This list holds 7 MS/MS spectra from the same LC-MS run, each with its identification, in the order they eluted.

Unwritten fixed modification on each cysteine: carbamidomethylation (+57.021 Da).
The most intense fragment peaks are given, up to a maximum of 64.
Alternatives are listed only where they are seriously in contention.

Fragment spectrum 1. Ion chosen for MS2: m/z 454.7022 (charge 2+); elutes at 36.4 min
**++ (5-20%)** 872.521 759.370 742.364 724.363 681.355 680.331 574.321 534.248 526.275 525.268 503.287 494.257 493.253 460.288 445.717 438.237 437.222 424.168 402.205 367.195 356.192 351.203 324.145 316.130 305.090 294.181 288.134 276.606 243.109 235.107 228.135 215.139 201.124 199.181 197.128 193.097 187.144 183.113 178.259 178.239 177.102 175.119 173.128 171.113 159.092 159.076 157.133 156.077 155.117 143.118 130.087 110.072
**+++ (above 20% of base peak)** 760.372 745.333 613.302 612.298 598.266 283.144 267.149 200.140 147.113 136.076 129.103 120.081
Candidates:
* YFCSGFK (confidence 99%)
Order not shown by the fragments: none
Fragment matches:
mz,ion
120.081,imm(F)
129.103,y1-H2O
130.087,y1-NH3
136.076,imm(Y)
147.113,y1
283.144,a2
294.181,y2
305.090,int(CSG)
351.203,y3
438.237,y4
598.266,y5
745.333,y6
Looks chimeric with: FFSASGYK (2+, m/z 453.72): y3 367.195, y5 525.268, y6 612.298, y7 759.370

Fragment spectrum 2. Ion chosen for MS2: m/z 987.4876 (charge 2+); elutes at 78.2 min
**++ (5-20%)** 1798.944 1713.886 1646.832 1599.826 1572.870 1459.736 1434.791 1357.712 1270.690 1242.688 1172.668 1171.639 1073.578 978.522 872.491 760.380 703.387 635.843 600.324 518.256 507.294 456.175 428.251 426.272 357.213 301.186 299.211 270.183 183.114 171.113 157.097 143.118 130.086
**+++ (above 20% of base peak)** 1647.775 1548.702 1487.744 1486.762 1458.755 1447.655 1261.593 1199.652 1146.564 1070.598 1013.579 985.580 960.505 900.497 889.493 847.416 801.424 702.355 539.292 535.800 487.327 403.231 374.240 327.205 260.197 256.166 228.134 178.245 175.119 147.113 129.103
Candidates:
* GVVAVTGEDGEISLEDVER (confidence 99%)
Order not shown by the fragments: G1-V2, G7-E8, G10-E11, L14-E15, V17-E18
Fragment matches:
mz,ion
129.103,a2
157.097,b2
175.119,y1
256.166,b3
270.183,int(VVA)
327.205,b4
403.231,y3
426.272,b5
518.256,y4
760.380,y6
847.416,y7
960.505,y8
1146.564,y10
1261.593,y11
1447.655,y13
1548.702,y14
1647.775,y15
Looks chimeric with: AVRPDYVVLGEASELNLK (2+, m/z 987.04): y1 147.113, b2 171.113, y2 260.197, y3 374.240, y4 487.327, b5 539.292, b6 702.355, b7 801.424, b8 900.497, b9 1013.579, b10 1070.598, y10 1073.578, b13 1357.712, y13 1434.791, b14 1486.762, b16 1713.886

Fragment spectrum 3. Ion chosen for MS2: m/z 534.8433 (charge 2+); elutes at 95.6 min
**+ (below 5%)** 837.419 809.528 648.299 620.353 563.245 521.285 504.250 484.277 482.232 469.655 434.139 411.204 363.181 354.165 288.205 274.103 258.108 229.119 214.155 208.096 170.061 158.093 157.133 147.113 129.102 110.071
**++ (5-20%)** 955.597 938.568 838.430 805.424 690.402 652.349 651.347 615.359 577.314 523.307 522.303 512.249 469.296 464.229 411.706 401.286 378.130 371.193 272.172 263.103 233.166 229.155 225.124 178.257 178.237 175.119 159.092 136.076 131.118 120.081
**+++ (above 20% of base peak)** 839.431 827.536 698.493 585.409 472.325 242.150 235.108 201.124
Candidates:
* LQELLALLR (confidence 99%)
Order not shown by the fragments: none
Fragment matches:
mz,ion
158.093,y1-NH3
175.119,y1
214.155,a2
225.124,b2-NH3
242.150,b2
258.108,int(QE)
288.205,y2
354.165,b3-NH3
371.193,b3
401.286,y3
469.296,y8-H2O++
472.325,y4
484.277,b4
585.409,y5
698.493,y6
809.528,y7-H2O
827.536,y7
938.568,y8-NH3
955.597,y8

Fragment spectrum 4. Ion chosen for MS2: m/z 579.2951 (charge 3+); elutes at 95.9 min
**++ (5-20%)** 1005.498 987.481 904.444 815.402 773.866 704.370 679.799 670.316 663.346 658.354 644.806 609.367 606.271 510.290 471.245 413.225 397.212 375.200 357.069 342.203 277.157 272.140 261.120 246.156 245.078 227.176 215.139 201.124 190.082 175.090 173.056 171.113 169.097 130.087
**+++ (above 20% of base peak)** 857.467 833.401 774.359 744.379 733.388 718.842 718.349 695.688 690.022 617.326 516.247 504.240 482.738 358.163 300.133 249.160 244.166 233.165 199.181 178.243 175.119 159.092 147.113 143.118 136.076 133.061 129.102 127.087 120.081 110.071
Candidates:
* ILDELFTADTIEEAR (confidence 99%)
Order not shown by the fragments: L5-T7, D9-T10
Fragment matches:
mz,ion
120.081,imm(F)
175.119,y1
199.181,a2
227.176,b2
246.156,y2
342.203,b3
358.163,int(LDE)
375.200,y3
471.245,b4
504.240,y4
617.326,y5
833.401,y7
904.444,y8
987.481,y9-H2O

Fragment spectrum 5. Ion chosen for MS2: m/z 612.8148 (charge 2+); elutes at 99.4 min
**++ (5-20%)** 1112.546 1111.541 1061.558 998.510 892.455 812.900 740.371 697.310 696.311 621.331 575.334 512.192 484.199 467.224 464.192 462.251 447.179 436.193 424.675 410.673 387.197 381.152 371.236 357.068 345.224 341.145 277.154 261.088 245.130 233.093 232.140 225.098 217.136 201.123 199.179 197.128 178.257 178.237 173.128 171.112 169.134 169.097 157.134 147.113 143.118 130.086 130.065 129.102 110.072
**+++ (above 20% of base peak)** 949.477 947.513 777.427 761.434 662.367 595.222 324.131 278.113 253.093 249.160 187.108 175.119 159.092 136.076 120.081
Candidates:
* YNWVSLMVGR (confidence 99%)
Order not shown by the fragments: M7-V8
Fragment matches:
mz,ion
136.076,imm(Y)
159.092,imm(W)
169.097,int(VS-H2O)
173.128,int(SL-CO)
175.119,y1
187.108,int(VS)
201.123,int(SL)
217.136,int(LM-CO)
232.140,y2
245.130,int(LM)
261.088,b2-NH3
278.113,b2
462.251,y4
464.192,b3
575.334,y5
662.367,y6
761.434,y7
947.513,y8
1061.558,y9

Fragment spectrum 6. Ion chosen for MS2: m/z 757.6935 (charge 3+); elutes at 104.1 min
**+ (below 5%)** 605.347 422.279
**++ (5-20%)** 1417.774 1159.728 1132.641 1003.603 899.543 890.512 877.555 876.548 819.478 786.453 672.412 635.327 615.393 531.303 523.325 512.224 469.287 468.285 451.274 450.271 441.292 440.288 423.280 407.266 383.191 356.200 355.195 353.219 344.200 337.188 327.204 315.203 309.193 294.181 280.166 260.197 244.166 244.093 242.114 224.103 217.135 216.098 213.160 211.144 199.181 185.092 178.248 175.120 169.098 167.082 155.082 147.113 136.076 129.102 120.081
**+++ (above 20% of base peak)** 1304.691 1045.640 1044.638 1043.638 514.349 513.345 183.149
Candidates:
* NEDEDNQGVSHFLEHLLFK (confidence 90%)
Order not shown by the fragments: N1-E2, D3-F12, E14-L16
Fragment matches:
mz,ion
120.081,imm(F)
129.102,y1-H2O
147.113,y1
216.098,a2
244.093,b2
294.181,y2
407.266,y3
450.271,y7++
786.453,y6
899.543,y7

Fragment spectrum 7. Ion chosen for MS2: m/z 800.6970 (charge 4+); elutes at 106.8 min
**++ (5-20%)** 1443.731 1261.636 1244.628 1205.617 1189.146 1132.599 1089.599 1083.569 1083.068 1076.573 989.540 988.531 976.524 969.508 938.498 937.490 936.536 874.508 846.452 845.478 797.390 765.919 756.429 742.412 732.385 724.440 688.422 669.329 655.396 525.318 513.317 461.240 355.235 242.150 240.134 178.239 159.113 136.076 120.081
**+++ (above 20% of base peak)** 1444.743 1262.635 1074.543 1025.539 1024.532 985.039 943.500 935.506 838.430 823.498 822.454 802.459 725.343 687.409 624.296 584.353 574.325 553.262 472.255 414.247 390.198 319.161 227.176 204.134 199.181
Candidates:
* LLAGLQQVLVDLAAQHLQTIMPGYTHLQK (confidence 90%)
Order not shown by the fragments: A3-G4, L5-Q7, L12-I20, G23-T25, H26-K29
Fragment matches:
mz,ion
136.076,imm(Y)
199.181,a2
227.176,b2
242.150,int(LAG)
355.235,b4
472.255,y8++
525.318,y4
724.440,b7
823.498,b8
846.452,y7
943.500,y8
1025.539,y18++
1074.543,y9
1083.068,y19++
1083.569,y19++ isotope
1132.599,y20++
1189.146,y21++

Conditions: The biological source of the sample is Moorella thermoacetica ATCC 39073. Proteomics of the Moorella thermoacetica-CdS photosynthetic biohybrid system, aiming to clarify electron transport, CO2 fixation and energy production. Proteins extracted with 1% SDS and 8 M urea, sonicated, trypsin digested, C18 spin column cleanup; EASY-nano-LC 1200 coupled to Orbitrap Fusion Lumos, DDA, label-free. Sample conditions: strain: ATCC 39073. Cleavage enzyme: trypsin. The spectra come from Orbitrap Fusion Lumos, and fragmentation was by HCD.